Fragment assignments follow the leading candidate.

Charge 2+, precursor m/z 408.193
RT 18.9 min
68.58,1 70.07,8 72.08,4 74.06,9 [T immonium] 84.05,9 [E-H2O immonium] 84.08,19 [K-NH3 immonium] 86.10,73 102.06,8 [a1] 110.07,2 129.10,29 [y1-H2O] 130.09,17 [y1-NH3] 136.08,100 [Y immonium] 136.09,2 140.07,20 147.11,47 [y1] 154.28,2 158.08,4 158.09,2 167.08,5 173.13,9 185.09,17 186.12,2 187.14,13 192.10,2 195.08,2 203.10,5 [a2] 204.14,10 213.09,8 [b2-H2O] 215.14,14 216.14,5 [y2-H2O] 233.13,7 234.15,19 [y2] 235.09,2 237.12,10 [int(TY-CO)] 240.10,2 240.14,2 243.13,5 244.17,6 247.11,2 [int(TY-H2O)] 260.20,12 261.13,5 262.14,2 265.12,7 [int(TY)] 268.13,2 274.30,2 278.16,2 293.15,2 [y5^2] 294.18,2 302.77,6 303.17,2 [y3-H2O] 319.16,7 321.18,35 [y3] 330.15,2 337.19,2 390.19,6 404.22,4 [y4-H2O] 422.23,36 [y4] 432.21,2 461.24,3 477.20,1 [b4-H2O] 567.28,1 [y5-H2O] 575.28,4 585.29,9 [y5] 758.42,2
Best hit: ETYTSSK, probability 0.98
Modifications: none | Molecular formula: C34H54N8O15 | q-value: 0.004 | From protein: Titin (sls, Q9I7U4) | Position in protein: 7401-7407 | Neutral mass: 814.371 Da

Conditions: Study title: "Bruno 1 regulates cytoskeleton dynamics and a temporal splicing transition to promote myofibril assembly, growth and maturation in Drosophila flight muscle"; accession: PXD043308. The sample analysed here came from Drosophila melanogaster. Proteolysis: trypsin. For these measurements the instrument was Q Exactive HF and fragmentation was done by HCD.